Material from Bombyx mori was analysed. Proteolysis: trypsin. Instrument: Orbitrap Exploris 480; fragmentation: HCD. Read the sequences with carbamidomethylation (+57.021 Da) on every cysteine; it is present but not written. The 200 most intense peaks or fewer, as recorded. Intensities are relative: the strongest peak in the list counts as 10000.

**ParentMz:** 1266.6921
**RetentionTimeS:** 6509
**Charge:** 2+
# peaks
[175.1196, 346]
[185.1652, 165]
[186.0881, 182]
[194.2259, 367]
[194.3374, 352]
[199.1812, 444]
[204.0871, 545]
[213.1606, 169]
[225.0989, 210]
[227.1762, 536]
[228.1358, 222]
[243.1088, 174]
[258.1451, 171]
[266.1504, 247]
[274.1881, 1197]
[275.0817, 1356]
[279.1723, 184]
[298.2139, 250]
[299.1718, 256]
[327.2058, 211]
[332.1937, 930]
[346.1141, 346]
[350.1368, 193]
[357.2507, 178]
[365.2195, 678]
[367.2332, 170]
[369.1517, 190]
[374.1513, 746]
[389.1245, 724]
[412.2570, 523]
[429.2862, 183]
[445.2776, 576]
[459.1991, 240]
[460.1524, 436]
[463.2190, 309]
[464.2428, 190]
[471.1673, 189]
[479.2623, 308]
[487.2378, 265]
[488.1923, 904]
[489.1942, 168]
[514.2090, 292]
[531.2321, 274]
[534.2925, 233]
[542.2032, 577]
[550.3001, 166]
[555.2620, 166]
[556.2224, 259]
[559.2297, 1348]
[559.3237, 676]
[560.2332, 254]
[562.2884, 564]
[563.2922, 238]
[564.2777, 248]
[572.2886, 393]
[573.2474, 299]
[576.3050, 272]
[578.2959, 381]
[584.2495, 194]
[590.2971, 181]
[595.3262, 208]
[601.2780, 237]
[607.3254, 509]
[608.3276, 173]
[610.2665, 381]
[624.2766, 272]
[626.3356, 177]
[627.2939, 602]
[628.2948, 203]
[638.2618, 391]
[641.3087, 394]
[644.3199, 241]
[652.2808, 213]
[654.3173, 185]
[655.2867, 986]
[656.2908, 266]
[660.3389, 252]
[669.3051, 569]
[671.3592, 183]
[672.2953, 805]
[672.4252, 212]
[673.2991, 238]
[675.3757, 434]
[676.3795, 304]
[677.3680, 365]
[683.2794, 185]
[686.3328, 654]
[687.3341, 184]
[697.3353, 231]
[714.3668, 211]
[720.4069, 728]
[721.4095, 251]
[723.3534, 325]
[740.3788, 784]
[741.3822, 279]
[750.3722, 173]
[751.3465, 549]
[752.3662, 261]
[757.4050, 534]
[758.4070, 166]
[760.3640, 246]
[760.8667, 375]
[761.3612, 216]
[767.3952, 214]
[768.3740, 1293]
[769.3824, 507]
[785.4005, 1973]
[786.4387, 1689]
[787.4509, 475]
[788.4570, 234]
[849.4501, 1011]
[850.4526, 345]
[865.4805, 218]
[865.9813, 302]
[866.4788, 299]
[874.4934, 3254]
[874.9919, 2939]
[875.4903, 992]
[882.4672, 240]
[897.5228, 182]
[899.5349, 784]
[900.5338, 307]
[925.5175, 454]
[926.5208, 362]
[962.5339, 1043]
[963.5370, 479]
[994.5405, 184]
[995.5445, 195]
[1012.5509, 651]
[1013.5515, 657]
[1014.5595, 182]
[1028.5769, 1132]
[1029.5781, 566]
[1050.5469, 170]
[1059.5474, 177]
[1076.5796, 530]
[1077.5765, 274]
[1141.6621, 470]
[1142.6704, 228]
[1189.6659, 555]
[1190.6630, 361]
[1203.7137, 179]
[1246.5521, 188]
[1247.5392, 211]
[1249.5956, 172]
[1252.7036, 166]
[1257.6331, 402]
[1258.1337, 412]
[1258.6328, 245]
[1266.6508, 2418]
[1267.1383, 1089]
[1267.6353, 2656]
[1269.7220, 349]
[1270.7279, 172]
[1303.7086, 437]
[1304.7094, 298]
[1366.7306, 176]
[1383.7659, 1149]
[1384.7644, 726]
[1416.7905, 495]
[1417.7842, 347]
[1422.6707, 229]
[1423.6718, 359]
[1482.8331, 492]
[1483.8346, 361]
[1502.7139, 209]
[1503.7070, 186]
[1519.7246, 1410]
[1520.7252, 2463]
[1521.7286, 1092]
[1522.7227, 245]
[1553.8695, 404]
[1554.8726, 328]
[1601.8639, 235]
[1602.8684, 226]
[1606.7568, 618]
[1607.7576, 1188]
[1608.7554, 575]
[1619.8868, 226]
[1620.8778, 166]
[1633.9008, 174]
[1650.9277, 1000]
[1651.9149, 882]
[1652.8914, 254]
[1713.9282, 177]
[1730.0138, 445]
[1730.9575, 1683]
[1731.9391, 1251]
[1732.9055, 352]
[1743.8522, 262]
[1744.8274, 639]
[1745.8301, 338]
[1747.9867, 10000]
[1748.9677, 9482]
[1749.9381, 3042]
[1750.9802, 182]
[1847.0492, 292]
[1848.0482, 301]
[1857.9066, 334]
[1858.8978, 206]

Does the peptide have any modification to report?
Negative.

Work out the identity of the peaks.
332.1937 y3 | 445.2776 y4 | 559.3237 y5 | 899.5349 y8 | 1028.5769 y9 | 1141.6621 y10 | 1269.7220 y11 | 1383.7659 y12 | 1482.8331 y13 | 1553.8695 y14 | 1650.9277 y15 | 1747.9867 y16 | 874.4934 y16 2+ | 1847.0492 y17 | 227.1762 b2 | 298.2139 b3 | 412.2570 b4 | 572.2886 b5 | 686.3328 b6 | 785.4005 b7 | 1050.5469 b10 | 258.1451 y2-NH3 | 1252.7036 y11-NH3 | 1366.7306 y12-NH3 | 1633.9008 y15-NH3 | 1730.9575 y16-NH3 | 865.4805 y16-H2O 2+ | 865.9813 y16-NH3 2+ | 555.2620 b5-NH3 | 669.3051 b6-NH3 | 767.3952 b7-H2O | 768.3740 b7-NH3 | 199.1812 a2 | 757.4050 a7 | 266.1504 int PPA | 299.1718 int LAN | 365.2195 int VPPA | 374.1513 int CNV | 389.1245 int NCN | 479.2623 int PPAVN | 488.1923 int NCNV | 607.3254 int PPAVNQ | 489.1942 int NCNV isotope | 608.3276 int PPAVNQ isotope | 687.3341 b6 isotope | 758.4070 a7 isotope | 769.3824 b7-NH3 isotope | 866.4788 y16-NH3 2+ isotope | 874.9919 y16 2+ isotope | 875.4903 y16 2+ 2nd isotope | 900.5338 y8 isotope | 1029.5781 y9 isotope | 1142.6704 y10 isotope | 1270.7279 y11 isotope | 1384.7644 y12 isotope | 1483.8346 y13 isotope | 1554.8726 y14 isotope | 1848.0482 y17 isotope

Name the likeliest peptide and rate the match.
LLANCNVPPAVNQIEINLNLGQK - 0.99